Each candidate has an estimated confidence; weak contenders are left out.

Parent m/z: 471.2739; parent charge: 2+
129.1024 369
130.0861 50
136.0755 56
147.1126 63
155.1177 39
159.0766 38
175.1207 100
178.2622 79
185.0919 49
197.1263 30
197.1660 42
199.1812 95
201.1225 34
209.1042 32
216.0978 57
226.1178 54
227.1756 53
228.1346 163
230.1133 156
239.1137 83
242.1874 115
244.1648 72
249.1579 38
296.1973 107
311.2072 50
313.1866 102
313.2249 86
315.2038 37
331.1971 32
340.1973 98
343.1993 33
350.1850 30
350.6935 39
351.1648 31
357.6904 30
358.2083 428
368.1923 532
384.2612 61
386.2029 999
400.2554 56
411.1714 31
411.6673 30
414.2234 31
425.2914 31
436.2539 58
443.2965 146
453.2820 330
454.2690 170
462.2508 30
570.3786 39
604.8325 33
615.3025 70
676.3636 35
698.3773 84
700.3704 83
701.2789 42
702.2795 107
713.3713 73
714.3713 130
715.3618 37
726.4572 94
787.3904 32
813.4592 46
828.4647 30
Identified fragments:
y1+ 147.1126
y2+ 244.1648
y6+ 715.3618
y7+ 828.4647
b2+ 227.1756
b6+ 698.3773
y1-H2O+ 129.1024
y1-NH3+ 130.0861
a2+ 199.1812
Sequence: ILREEGPK (0.30) or another sequence or form (0.70)
Measured neutral mass: 940.533 Da

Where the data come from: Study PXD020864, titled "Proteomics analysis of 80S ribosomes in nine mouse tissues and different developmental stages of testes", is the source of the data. In terms of species, the sample is from Mus musculus. Conditions of this sample: material: liver; time: adult; extract: 80S ribosome (monosome) proteins. Proteins were cut into peptides with trypsin. Fragmentation was carried out by HCD, with Orbitrap Fusion Lumos as the instrument.